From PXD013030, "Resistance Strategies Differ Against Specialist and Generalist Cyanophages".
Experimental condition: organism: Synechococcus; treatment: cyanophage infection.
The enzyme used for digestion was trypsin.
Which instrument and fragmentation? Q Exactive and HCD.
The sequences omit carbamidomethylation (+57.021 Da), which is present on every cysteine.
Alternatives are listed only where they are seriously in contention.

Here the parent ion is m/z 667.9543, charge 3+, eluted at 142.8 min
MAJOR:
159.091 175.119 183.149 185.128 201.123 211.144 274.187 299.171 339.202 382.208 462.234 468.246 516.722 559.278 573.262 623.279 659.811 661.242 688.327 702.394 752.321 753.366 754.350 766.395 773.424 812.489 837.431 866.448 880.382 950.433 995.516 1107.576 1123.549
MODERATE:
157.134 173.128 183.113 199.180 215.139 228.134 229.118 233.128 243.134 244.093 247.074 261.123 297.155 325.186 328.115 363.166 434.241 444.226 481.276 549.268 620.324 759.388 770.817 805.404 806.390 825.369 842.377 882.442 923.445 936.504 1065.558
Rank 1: VGSAFPDDAFDQESM[Oxidation]DVR
Match confidence: good
Chemical formula: C84H124N22O33S; Calculated mass: 2000.8422 Da; Mass error: -0.6 ppm; Intensity explained: 20%; Backbone bonds with an ion: 6 of 17; Residues whose order the peaks leave open: V1-F5, P6-D11, S14-D16
Peak assignments:
175.119,y1
274.187,y2
623.279,y5
752.321,y6
880.382,y7
770.817,y13^2
462.234,b5
688.327,y6-64
297.155,b4-18
444.226,b5-18
842.377,b9-18
434.241,a5